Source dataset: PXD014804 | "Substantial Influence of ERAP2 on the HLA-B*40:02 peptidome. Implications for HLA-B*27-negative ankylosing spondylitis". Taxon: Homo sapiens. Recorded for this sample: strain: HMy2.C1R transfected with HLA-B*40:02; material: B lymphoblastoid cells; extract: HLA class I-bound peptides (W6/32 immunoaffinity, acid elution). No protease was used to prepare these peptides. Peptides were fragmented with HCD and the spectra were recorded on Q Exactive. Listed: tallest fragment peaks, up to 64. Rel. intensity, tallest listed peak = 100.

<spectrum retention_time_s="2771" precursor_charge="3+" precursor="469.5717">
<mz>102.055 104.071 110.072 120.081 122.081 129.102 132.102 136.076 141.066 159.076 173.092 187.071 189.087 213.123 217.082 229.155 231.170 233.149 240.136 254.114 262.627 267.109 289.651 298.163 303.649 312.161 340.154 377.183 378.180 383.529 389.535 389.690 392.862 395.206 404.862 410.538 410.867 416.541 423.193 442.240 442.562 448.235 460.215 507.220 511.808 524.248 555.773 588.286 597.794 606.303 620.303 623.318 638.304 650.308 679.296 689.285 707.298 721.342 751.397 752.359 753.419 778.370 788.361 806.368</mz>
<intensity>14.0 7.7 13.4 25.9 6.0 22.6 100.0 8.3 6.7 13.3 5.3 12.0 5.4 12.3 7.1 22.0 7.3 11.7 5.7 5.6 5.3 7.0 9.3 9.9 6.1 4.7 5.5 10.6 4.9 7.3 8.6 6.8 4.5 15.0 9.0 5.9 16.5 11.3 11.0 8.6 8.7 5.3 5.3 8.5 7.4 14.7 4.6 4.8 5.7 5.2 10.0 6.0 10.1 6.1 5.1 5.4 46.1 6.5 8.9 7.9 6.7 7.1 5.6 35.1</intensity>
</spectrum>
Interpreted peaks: 132.102 (y1), 233.149 (y2), 442.240 (y7++), 395.206 (b3), 524.248 (b4), 262.627 (b4++), 623.318 (b5), 312.161 (b5++), 752.359 (b6), 638.304 (b10++), 240.136 (b2-H2O), 378.180 (b3-NH3), 507.220 (b4-NH3), 254.114 (b4-NH3++), 303.649 (b5-NH3++), 102.055 (immonium E), 110.072 (immonium H), 120.081 (immonium F)
Ranking: {"KEHEVEKM[+15.9949]FTL": "99%"}
Error: +1.5 ppm
Intensity explained: 37%
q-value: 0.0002
Protein match: Vacuolar protein sorting-associated protein 33A (VPS33A, Q96AX1)
Location: 56-66
Organism: Homo sapiens